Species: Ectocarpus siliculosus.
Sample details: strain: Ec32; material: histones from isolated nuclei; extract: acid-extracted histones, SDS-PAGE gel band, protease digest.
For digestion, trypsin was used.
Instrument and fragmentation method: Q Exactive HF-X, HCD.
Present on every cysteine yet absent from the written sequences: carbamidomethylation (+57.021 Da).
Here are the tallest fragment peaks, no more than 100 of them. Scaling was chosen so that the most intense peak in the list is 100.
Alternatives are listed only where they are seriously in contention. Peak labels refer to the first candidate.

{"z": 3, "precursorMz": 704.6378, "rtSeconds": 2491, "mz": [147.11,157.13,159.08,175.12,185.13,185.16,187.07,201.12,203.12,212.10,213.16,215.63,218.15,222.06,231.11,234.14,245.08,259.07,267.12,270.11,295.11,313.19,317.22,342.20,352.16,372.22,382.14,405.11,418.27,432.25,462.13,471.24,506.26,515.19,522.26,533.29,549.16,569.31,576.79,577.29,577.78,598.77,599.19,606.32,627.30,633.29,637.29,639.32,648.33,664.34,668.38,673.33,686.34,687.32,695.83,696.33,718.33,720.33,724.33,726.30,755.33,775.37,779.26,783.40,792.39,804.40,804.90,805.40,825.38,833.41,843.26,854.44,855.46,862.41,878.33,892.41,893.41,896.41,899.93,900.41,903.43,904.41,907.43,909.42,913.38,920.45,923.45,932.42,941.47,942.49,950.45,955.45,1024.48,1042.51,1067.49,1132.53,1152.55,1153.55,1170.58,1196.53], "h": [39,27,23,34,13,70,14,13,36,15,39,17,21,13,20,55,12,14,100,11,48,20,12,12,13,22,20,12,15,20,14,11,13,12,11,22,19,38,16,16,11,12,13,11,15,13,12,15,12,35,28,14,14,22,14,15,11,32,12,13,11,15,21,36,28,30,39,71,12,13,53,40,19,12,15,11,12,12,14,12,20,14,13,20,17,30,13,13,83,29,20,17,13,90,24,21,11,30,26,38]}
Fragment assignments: 147.11 y1 +K, 218.15 y2 +A, 317.22 y3 +V, 432.25 y4 +D, 569.31 y5 +H, 668.38 y6 +V, 783.40 y7 +D, 854.44 y8 +A, 941.47 y9 +S, 471.24 y9(2+), 1042.51 y10 +T, 1170.58 y11 +Q, 295.11 b2 +M[Oxidation]F, 382.14 b3 +S, 599.19 b5 +GC, 843.26 b7 +ED, 201.12 y2-NH3, 923.45 y9-H2O, 1152.55 y11-H2O, 1153.55 y11-NH3, 576.79 y11-H2O(2+), 900.41 y17-H2O(2+), 231.11 b2-CH4SO, 779.26 b7-CH4SO, 878.33 b8-CH4SO, 267.12 a2, 352.16 int. DVH, 405.11 int. CED, 577.29 y11-H2O(2+) 13C
Assignment: M[Oxidation]FSGCEDVQTSADVHDVAK
Estimated probability: 99%
Modifications: oxidation on M1; Calculated mass: 2110.8936 Da; Error: -0.9 ppm; Share of listed intensity explained: 38%; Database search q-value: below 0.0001; Protein match: Metacaspase (Esi_0024_0077, D8LJ59)